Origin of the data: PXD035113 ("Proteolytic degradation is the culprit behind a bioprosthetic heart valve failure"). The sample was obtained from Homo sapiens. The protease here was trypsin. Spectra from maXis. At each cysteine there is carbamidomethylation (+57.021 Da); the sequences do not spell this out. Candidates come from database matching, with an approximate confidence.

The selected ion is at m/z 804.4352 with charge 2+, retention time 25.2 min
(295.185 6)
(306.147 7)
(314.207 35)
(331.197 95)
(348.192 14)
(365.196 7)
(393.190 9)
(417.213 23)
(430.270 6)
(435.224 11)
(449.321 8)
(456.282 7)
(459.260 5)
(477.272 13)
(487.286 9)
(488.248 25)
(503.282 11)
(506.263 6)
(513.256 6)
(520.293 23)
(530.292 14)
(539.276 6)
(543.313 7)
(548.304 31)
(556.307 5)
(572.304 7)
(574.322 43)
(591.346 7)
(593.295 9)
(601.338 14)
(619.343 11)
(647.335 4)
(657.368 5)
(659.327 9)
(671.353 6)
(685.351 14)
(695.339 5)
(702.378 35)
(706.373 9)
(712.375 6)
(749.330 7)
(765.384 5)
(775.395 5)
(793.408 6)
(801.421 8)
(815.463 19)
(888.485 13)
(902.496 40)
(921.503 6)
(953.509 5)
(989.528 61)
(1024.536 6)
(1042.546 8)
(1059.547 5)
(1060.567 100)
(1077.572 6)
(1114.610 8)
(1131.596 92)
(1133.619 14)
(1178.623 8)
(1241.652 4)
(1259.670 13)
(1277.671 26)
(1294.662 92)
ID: SLIYAASSLQSGVPSK (confidence 0.99)
Modifications: none
Chemical formula: C71H118N18O24
Calculated mass: 1606.8566 Da
Mass error: -0.5 ppm
Backbone bonds with an ion: 11 of 15
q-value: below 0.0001
From protein: Immunoglobulin kappa variable 1-16 (IGKV1-16, P04430)
Location: 68-83
Taxon: Homo sapiens
Precursor neutral mass: 1606.856 Da
Fragment assignments:
y11	1060.567
y3	331.197
y13	1294.662
y12	1131.596
y10	989.528
y6	574.322
y9	902.496
b3	314.207
y7	702.378
b5	548.304
b13	1277.671
y8	815.463
b6-H2O	601.338
b5-H2O	530.292
y7-NH3	685.351
internal-IYA	348.192
b4	477.272
b9-H2O	888.485
b13-H2O	1259.670
b6	619.343
b7	706.373
y5	487.286
y11-H2O	1042.546
b12	1178.623
internal-YAA	306.147
a6	591.346
b8	793.408
y4	430.270
b4-H2O	459.260
b8-H2O	775.395
y6-H2O	556.307